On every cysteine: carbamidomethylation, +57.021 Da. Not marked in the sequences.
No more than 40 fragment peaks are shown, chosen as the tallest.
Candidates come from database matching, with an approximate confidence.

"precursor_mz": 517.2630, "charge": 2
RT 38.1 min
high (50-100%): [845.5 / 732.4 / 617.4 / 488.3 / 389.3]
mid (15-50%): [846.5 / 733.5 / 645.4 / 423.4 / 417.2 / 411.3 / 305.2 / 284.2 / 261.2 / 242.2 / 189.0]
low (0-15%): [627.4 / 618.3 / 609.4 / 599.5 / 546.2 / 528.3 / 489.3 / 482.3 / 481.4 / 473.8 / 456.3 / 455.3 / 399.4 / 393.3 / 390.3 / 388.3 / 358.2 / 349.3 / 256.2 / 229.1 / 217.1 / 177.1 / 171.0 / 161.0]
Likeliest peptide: STLDEVFGR(+10.01)
Reliability: 0.99
Modified residues: a heavy SILAC label on R9
Monoisotopic mass: 1032.5115 Da
Matched intensity: 81%
Protein match: Uncharacterized protein YHR097C (YHR097C, P38809)
Organism: Saccharomyces cerevisiae
Measured neutral mass: 1032.511 Da
Stretches of unproven order: G8-R9
Ions assigned: 161.0 is a_2; 171.0 is b_2-H2O; 189.0 is b_2; 242.2 is y_2; 284.2 is b_3-H2O; 389.3 is y_3; 390.3 is y_3+i; 417.2 is b_4; 423.4 is y_7(2+); 473.8 is y_8(2+); 488.3 is y_4; 489.3 is y_4+i; 528.3 is b_5-H2O; 546.2 is b_5; 599.5 is y_5-H2O; 617.4 is y_5; 618.3 is y_5+i; 627.4 is b_6-H2O; 645.4 is b_6; 732.4 is y_6; 733.5 is y_6+i; 845.5 is y_7; 846.5 is y_7+i

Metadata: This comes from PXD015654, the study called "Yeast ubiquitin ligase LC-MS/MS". Organism(s): Saccharomyces cerevisiae. The sample: material: cells; medium: synthetic complete medium (SILAC light/heavy); time: early logarithmic phase. Cleaved with trypsin. Spectra were acquired by CID fragmentation; the instrument was LTQ Orbitrap Velos. Fragments were measured at unit resolution, so match them within 0.5 m/z.